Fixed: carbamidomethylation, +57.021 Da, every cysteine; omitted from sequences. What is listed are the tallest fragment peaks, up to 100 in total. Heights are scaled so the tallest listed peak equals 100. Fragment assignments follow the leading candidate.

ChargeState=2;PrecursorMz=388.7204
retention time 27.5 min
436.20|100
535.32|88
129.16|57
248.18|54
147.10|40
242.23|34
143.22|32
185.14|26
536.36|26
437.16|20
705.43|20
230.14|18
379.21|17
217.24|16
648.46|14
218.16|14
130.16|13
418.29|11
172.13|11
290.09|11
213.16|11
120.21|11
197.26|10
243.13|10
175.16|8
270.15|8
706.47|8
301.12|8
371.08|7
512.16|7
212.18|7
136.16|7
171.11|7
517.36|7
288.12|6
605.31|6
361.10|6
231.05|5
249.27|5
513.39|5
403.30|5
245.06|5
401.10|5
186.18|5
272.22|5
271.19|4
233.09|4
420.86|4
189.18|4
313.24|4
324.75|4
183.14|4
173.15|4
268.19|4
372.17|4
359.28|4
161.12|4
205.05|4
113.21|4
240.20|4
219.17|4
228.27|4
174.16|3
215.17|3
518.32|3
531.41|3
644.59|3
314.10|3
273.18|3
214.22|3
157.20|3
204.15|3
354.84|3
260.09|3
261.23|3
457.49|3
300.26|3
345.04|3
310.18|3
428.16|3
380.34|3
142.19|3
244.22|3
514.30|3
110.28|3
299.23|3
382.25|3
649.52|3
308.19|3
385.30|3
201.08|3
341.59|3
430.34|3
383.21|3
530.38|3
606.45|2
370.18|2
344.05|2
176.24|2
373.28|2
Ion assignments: 129.16 is b2 or y1-H2O, 147.10 is y1, 230.14 is y2-H2O, 242.23 is b3, 248.18 is y2, 379.21 is y3, 418.29 is y4-H2O, 436.20 is y4, 437.16 is y4 isotope, 535.32 is y5, 536.36 is y5 isotope, 648.46 is y6, 649.52 is y6 isotope, 705.43 is y7, 706.47 is y7 isotope
Rank 1: AGLVGMTK (99%)
Elemental formula: C33H61N9O10S
Precursor error: +0.0 ppm
Matched intensity: 53%
Cleavages seen: 7 of 7
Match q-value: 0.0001
Organism: Methylorubrum extorquens
Observed mass: 775.426 Da
Order not shown by the fragments: none

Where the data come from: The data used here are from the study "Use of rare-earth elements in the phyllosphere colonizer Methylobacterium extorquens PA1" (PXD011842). Derived from Methylorubrum extorquens PA1. The sample: strain: PA1; material: bacterial cells. Proteolysis was carried out with trypsin. The instrument in this experiment was Orbitrap Fusion; ions were fragmented by HCD. The fragment scans are low resolution (about ±0.5 m/z).